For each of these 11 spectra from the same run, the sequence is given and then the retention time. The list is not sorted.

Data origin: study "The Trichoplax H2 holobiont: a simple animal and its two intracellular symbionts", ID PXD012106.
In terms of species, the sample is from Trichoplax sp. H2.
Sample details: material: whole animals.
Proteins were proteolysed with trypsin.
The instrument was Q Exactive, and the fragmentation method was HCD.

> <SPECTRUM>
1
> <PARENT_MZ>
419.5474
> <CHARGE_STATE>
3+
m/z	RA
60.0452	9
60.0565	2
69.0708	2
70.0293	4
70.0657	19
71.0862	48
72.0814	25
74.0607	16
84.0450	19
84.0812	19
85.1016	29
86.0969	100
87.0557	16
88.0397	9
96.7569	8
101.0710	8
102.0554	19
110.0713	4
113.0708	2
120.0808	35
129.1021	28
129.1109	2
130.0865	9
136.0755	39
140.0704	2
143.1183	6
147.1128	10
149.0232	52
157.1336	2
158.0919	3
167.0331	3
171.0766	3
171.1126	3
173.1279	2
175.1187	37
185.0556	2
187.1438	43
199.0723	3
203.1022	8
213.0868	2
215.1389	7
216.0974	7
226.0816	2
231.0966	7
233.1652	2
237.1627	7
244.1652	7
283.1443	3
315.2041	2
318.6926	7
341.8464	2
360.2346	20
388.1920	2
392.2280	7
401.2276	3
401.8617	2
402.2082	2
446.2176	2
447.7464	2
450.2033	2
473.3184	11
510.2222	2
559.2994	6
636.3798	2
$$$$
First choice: NETEFYLGKR
Confidence: 95%
Fragment assignments: 86.0969 immonium L/I, 136.0755 immonium Y, 175.1187 y(1), 120.0808 immonium F, 360.2346 y(3), 84.0812 immonium K-NH3, 102.0554 immonium E, 84.0450 immonium E-H2O, 87.0557 a(1), 74.0607 immonium T, 473.3184 y(4), 237.1627 y(4) 2+, 216.0974 a(2), 318.6926 y(5) 2+, 392.2280 y(6) 2+, 158.0919 y(1)-NH3, 226.0816 b(2)-H2O, 636.3798 y(5), 447.7464 y(7)-H2O 2+
Recorded at 84.3 min

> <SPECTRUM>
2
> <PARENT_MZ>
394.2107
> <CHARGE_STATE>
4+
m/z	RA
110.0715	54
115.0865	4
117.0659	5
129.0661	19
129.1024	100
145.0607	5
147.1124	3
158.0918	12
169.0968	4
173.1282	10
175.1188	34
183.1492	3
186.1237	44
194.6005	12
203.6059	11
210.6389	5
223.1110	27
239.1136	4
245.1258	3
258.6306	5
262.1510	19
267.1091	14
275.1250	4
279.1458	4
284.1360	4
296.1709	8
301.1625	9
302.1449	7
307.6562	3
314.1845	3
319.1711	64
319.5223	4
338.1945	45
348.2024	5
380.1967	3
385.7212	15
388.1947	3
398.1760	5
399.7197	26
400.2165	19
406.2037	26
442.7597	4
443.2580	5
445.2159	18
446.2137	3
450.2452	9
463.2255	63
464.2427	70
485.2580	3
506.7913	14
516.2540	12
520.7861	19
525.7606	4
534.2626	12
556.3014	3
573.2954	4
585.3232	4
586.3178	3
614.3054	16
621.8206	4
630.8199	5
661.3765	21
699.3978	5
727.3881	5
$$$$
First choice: GAGKPIHHEIAGSGSR
Confidence: 99%
Fragment assignments: 464.2427 b(9) 2+, 319.1711 y(3), 463.2255 y(5), 110.0715 immonium H, 186.1237 internal GK, 175.1188 y(1), 223.1110 y(5)-H2O 2+, 406.2037 y(4), 399.7197 b(8) 2+, 661.3765 b(7), 129.0661 b(2), 262.1510 y(2), 520.7861 b(10) 2+, 445.2159 y(5)-H2O, 614.3054 internal PIHHE, 267.1091 internal HE, 194.6005 y(4)-H2O 2+, 534.2626 y(6), 158.0918 a(3), 516.2540 y(6)-H2O, 203.6059 y(4) 2+, 301.1625 y(3)-H2O, 296.1709 b(4)-H2O, 302.1449 y(3)-NH3, 145.0607 internal GS, 258.6306 y(6)-H2O 2+, 630.8199 y(12) 2+, 348.2024 internal PIH, 727.3881 internal PIHHEI, 117.0659 internal GS-CO, 621.8206 y(12)-H2O 2+, 275.1250 internal HH, 525.7606 y(10) 2+, 573.2954 y(11)-H2O 2+, 239.1136 internal HE-CO, 485.2580 internal PIHH, 388.1947 y(4)-H2O, 556.3014 b(11) 2+, 245.1258 y(2)-NH3, 314.1845 b(4)
Recorded at 36.5 min

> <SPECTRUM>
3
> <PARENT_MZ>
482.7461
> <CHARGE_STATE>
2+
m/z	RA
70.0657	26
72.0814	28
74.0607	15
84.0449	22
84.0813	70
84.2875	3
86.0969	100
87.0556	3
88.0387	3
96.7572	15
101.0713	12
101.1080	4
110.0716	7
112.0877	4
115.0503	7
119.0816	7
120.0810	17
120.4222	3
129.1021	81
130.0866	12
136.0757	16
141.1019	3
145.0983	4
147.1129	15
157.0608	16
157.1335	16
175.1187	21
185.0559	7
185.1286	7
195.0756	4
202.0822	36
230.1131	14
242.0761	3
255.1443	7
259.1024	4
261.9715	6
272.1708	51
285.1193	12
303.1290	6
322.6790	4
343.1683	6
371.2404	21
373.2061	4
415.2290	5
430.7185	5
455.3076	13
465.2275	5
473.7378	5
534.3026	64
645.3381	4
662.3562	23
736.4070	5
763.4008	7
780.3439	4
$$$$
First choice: SNTQYVPR
Confidence: 99%
Fragment assignments: 534.3026 y(4), 272.1708 y(2), 202.0822 b(2), 72.0814 immonium V, 70.0657 immonium P, 662.3562 y(5), 84.0449 immonium Q-NH3, 175.1187 y(1), 371.2404 y(3), 136.0757 immonium Y, 74.0607 immonium T, 101.0713 immonium Q, 285.1193 b(3)-H2O, 185.0559 b(2)-NH3, 763.4008 y(6), 255.1443 y(2)-NH3, 303.1290 b(3), 430.7185 y(7)-NH3 2+, 473.7378 precursor-H2O 2+, 645.3381 y(5)-NH3, 373.2061 y(6)-H2O 2+, 112.0877 immonium R-NH3, 87.0556 immonium N
Recorded at 52.0 min

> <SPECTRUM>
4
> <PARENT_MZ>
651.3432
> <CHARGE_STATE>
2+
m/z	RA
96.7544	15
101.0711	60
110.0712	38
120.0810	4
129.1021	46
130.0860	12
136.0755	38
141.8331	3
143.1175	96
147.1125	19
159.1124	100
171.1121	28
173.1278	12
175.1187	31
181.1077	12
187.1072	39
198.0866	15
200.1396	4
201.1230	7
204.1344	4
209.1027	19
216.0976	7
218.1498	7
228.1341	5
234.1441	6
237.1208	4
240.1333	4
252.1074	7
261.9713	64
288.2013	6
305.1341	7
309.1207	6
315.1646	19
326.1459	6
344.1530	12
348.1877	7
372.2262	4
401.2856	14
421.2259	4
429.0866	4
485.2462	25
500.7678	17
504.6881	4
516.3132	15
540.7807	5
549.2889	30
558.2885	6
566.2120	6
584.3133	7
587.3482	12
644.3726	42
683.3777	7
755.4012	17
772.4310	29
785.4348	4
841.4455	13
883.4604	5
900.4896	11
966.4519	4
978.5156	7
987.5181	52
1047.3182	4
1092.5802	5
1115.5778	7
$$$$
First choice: SVQSQQGADLLR
Confidence: 99%
Fragment assignments: 159.1124 a(2), 101.0711 immonium Q, 987.5181 y(9), 644.3726 y(6), 187.1072 b(2), 175.1187 y(1), 549.2889 y(10)-H2O 2+, 772.4310 y(7), 315.1646 b(3), 755.4012 y(7)-NH3, 516.3132 y(4), 401.2856 y(3), 587.3482 y(5), 344.1530 internal QSQ, 900.4896 y(8), 1115.5778 y(10), 558.2885 y(10) 2+, 326.1459 internal QSQ-H2O, 288.2013 y(2), 883.4604 y(8)-NH3
Recorded at 96.4 min

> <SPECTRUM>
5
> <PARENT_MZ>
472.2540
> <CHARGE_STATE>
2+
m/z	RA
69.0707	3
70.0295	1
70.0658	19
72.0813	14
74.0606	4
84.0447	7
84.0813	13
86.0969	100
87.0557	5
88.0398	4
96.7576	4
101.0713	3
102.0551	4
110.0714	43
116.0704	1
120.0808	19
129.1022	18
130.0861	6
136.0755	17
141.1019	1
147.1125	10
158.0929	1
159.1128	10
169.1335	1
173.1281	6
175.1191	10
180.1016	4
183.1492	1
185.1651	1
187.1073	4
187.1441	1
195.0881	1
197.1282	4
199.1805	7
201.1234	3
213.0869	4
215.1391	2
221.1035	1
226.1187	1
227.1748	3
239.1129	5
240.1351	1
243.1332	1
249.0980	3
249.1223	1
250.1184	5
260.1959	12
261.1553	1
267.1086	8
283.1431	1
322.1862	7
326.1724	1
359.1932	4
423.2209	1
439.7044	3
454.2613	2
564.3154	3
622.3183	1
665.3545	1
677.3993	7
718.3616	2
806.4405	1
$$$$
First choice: HELLEFR
Confidence: 99%
Fragment assignments: 86.0969 immonium L/I, 110.0714 immonium H, 120.0808 immonium F, 175.1191 y(1), 267.1086 b(2), 199.1805 internal LL-CO, 322.1862 y(2), 677.3993 y(5), 84.0447 immonium E-H2O, 239.1129 a(2), 102.0551 immonium E, 249.0980 b(2)-H2O, 564.3154 y(4), 227.1748 internal LL, 215.1391 internal EL-CO, 806.4405 y(6), 622.3183 b(5), 158.0929 y(1)-NH3, 243.1332 internal EL
Recorded at 110.4 min

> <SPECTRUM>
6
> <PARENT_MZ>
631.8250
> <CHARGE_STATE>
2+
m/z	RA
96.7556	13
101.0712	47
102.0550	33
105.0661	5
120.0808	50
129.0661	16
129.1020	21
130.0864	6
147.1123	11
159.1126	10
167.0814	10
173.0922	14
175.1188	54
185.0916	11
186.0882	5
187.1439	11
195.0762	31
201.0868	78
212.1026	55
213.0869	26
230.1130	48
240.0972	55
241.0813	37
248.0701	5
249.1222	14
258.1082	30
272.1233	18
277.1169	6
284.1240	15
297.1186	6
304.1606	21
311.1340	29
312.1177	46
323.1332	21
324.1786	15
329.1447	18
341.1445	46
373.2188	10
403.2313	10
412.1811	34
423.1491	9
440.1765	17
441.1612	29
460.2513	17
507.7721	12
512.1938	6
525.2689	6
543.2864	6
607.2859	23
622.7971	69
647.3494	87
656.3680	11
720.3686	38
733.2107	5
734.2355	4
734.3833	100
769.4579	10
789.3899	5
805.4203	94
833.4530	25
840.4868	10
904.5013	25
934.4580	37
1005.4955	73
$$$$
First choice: ETQALIM[Oxidation]SPTR
Confidence: 95%
Fragment assignments: 175.1188 y(1), 101.0712 immonium Q, 341.1445 b(3)-H2O, 720.3686 y(6), 412.1811 b(4)-H2O, 102.0550 a(1), 213.0869 b(2)-H2O, 833.4530 y(7), 607.2859 y(5), 460.2513 y(4), 507.7721 y(9)-H2O 2+, 656.3680 y(6)-CH4SO, 840.4868 y(8)-CH4SO, 769.4579 y(7)-CH4SO, 373.2188 y(3), 525.2689 b(5)-H2O, 543.2864 y(5)-CH4SO
Likely also present: QEAEASPFVER [z=2] - 258.1082 b(2), 304.1606 y(2), 329.1447 b(3), 403.2313 y(3), 647.3494 y(5), 734.3833 y(6), 805.4203 y(7), 934.4580 y(8), 1005.4955 y(9)
Recorded at 97.6 min

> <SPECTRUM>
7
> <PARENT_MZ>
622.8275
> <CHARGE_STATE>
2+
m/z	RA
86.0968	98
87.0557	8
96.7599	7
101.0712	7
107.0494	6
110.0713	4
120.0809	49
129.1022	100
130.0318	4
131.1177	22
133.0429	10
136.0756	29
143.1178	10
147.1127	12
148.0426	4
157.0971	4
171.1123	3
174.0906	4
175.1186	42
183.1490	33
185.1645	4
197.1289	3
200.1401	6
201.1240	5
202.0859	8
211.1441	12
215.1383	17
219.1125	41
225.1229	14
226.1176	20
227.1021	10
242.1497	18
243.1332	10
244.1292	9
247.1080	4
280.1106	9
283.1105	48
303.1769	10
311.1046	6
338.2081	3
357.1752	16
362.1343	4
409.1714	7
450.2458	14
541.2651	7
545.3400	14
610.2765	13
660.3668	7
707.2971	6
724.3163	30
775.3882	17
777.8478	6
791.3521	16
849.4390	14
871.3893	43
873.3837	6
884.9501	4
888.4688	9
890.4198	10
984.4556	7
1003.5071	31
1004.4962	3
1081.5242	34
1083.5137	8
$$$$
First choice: LQDIDDGSLIR
Confidence: 99%
Fragment assignments: 86.0968 immonium L/I, 175.1186 y(1), 1003.5071 y(9), 242.1497 b(2), 775.3882 y(7), 357.1752 b(3), 545.3400 y(5), 225.1229 b(2)-NH3, 888.4688 y(8), 101.0712 immonium Q, 660.3668 y(6)
Likely also present: M[Oxidation]YDDDKPIFNC[Carbamidomethyl]FQR [z=3] - 303.1769 y(2), 311.1046 b(2), 450.2458 y(3), 610.2765 y(4), 724.3163 y(5), 871.3893 y(6), 1081.5242 y(8)
Recorded at 163.4 min

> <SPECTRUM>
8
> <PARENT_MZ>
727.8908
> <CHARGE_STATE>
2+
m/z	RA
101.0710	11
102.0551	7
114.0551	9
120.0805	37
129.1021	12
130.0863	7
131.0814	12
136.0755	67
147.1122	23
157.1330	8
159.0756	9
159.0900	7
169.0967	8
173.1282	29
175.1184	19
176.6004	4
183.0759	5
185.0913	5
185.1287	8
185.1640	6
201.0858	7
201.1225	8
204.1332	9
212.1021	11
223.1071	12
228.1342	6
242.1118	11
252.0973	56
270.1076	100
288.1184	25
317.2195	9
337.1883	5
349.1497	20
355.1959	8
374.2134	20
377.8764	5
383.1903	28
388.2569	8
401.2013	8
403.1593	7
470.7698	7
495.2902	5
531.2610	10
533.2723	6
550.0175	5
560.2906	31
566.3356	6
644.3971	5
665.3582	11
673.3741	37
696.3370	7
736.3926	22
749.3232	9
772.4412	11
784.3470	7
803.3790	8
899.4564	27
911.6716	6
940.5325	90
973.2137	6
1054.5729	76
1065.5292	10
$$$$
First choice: [Acetyl]-ASSINPAVLWAQR
Confidence: 99%
Fragment assignments: 270.1076 b(3)-H2O, 940.5325 y(8), 1054.5729 y(9), 673.3741 y(5), 560.2906 y(4), 173.1282 internal SI-CO, 383.1903 b(4)-H2O, 288.1184 b(3), 374.2134 y(3), 175.1184 y(1), 212.1021 internal NP, 101.0710 immonium Q, 772.4412 y(6), 114.0551 b(1), 201.1225 internal SI, 401.2013 b(4), 169.0967 internal PA, 201.0858 b(2), 159.0900 immonium W, 470.7698 y(8) 2+, 228.1342 internal IN, 183.0759 b(2)-H2O
Recorded at 319.9 min

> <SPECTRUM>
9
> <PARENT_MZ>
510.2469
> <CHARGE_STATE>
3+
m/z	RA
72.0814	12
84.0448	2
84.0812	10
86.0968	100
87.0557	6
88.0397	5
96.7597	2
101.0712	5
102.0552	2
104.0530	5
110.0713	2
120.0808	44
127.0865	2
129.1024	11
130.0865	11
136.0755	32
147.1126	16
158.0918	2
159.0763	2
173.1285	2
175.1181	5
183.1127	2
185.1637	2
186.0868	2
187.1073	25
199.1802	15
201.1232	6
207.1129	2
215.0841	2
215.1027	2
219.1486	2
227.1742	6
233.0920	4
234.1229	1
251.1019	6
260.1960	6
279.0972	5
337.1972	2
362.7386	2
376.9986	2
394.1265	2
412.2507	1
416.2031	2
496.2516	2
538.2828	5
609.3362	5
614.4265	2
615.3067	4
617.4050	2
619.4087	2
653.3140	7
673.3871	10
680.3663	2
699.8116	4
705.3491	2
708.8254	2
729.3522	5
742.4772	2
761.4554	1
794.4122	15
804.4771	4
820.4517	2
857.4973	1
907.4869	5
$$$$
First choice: LDRTENFDDYLK
Confidence: 99%
Fragment assignments: 86.0968 immonium L/I, 120.0808 immonium F, 136.0755 immonium Y, 147.1126 y(1), 130.0865 y(1)-NH3, 129.1024 y(1)-H2O, 84.0812 immonium K-NH3, 653.3140 y(5), 201.1232 a(2), 260.1960 y(2), 251.1019 internal DY-CO, 87.0557 immonium N, 279.0972 internal DY, 88.0397 immonium D, 729.3522 b(6), 538.2828 y(4), 615.3067 b(5), 699.8116 y(11)-NH3 2+, 84.0448 immonium E-H2O, 102.0552 immonium E, 394.1265 internal DDY
Recorded at 149.3 min

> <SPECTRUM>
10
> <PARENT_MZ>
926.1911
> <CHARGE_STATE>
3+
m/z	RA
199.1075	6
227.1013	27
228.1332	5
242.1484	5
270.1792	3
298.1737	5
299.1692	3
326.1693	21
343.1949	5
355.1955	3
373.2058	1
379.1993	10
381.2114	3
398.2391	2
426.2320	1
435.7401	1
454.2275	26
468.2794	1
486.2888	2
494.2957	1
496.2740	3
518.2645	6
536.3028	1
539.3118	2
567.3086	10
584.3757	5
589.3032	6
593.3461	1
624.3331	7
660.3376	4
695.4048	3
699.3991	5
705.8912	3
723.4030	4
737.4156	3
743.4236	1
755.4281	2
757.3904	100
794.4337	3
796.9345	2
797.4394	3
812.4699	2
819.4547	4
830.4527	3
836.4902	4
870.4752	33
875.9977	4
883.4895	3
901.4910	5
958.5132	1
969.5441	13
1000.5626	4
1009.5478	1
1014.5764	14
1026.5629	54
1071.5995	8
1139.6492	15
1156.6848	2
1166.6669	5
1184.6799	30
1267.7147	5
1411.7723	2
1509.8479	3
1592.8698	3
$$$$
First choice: IASTLDKTAIGLPEVQLGVLPAAGGTQR
Confidence: 99%
Fragment assignments: 757.3904 y(8), 1026.5629 y(11), 870.4752 y(9), 1184.6799 b(12), 227.1013 internal PE, 454.2275 internal PEVQ, 326.1693 internal PEV, 1139.6492 y(12), 1014.5764 b(10), 969.5441 y(10), 379.1993 y(8) 2+, 567.3086 internal PEVQL, 1071.5995 b(11), 624.3331 internal PEVQLG, 518.2645 y(5), 199.1075 internal PE-CO, 589.3032 y(6), 901.4910 b(9), 228.1332 internal VQ, 343.1949 internal TAIG, 1267.7147 y(13), 1166.6669 b(12)-H2O, 242.1484 internal QL, 660.3376 y(7), 875.9977 b(17) 2+, 819.4547 b(16) 2+, 830.4527 b(8), 270.1792 internal LGV, 1509.8479 b(15), 883.4895 b(9)-H2O, 299.1692 internal QLG, 705.8912 b(14) 2+, 355.1955 b(4)-H2O, 1592.8698 y(16), 797.4394 y(16) 2+ isotope, 755.4281 b(15) 2+, 486.2888 b(5), 796.9345 y(16) 2+, 1156.6848 a(12), 398.2391 internal VQLG, 468.2794 b(5)-H2O, 373.2058 b(4), 536.3028 b(11) 2+, 435.7401 y(9) 2+
Recorded at 391.9 min

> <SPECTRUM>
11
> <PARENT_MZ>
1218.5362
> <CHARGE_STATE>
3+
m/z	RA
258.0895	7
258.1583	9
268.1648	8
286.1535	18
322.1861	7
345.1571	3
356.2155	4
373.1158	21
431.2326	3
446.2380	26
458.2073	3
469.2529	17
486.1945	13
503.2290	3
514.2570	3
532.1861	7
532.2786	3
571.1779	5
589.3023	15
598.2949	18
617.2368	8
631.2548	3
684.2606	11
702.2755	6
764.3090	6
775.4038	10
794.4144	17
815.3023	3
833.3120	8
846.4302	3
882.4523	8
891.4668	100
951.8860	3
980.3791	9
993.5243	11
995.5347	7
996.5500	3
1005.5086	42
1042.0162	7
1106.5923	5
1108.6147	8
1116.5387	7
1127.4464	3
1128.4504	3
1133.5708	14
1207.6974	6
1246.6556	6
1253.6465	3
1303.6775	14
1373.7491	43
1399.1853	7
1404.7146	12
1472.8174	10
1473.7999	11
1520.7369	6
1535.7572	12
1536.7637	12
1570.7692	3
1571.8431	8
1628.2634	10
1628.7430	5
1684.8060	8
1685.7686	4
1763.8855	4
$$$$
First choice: SEPC[Carbamidomethyl]DLMFFGSDDNFENIMTGLQNPPVEFFR
Confidence: 99%
Fragment assignments: 891.4668 y(7), 1005.5086 y(8), 446.2380 y(7) 2+, 373.1158 internal PC[Carbamidomethyl]D, 598.2949 y(4), 794.4144 y(6), 469.2529 y(3), 1133.5708 y(9), 1303.6775 y(11), 1536.7637 y(13) isotope, 1535.7572 y(13), 1404.7146 y(12), 684.2606 b(6)-H2O, 980.3791 b(8), 833.3120 b(7), 617.2368 internal PC[Carbamidomethyl]DLM, 1116.5387 y(9)-NH3, 322.1861 y(2), 258.0895 internal PC[Carbamidomethyl], 764.3090 internal PC[Carbamidomethyl]DLMF, 702.2755 b(6), 1246.6556 y(10), 571.1779 b(5)-H2O, 815.3023 b(7)-H2O, 1128.4504 b(9) isotope, 1127.4464 b(9)
Recorded at 422.9 min